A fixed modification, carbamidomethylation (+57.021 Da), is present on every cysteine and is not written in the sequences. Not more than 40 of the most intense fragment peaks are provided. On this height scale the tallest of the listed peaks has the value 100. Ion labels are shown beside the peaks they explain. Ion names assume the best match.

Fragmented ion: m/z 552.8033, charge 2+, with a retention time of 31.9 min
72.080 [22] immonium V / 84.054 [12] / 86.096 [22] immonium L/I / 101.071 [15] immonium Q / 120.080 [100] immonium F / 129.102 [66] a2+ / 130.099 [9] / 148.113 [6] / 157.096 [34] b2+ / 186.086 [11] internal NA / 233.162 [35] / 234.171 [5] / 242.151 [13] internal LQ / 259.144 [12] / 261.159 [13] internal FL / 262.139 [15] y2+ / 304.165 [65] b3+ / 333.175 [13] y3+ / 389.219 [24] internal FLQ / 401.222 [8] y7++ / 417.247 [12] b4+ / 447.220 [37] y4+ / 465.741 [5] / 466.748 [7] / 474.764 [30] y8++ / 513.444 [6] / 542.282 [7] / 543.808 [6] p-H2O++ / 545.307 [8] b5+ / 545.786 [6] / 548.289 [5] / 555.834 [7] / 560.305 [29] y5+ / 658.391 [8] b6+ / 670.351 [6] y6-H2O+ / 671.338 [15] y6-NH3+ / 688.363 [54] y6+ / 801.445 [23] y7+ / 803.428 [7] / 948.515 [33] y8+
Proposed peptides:
#1 GVFLQLNADK [firm, 99%]
Cleavages seen: 7 of 9; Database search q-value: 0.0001; From protein: Elongation factor Ts (tsf, A0ABR6V547); Residues: 196-205; Taxon: Pseudomonas taiwanensis; Neutral mass: 1103.592 Da; Order taken from the database: G1-V2, D9-K10

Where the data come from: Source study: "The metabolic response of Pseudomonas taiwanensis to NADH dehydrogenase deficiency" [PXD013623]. Sample species: Pseudomonas taiwanensis. The study tests whether the three respiratory-chain NADH dehydrogenases of the obligate aerobe Pseudomonas taiwanensis are essential, and how knocking out their genes affects physiology and metabolism. Proteomes of wild type and knockout strains were sampled at early, mid and late exponential growth. Sample conditions: strain: VLB120; material: cells. Enzyme used for proteolysis: trypsin. Spectra from 6550 iFunnel Q-TOF LC/MS.